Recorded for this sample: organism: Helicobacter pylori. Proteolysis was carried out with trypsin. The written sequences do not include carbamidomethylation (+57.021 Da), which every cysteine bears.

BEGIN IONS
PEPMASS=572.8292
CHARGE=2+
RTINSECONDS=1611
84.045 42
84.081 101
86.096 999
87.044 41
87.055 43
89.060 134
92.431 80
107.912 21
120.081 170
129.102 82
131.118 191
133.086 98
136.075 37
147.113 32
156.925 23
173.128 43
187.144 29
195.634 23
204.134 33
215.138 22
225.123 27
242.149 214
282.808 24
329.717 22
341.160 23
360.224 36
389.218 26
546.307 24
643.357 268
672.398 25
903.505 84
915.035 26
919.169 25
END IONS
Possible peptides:
1) LQFIPWGVGK (0.99)
Calculated monoisotopic mass: 1143.6441 Da; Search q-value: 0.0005; Protein's organism: Helicobacter pylori; Observed mass: 1143.644 Da; Residues the ladder does not order: L1-Q2, G7-V8
Interpreted peaks: Imm-Q-NH3 at 84.05, Imm-K-NH3 at 84.08, Imm-L/I at 86.10, Imm-F at 120.08, y1-H2O at 129.10, y1 at 147.11, y2 at 204.13, b2-NH3 at 225.12, b2 at 242.15, int PWG at 341.16, y4 at 360.22, b3 at 389.22, y5 at 546.31, y6 at 643.36, y8 at 903.51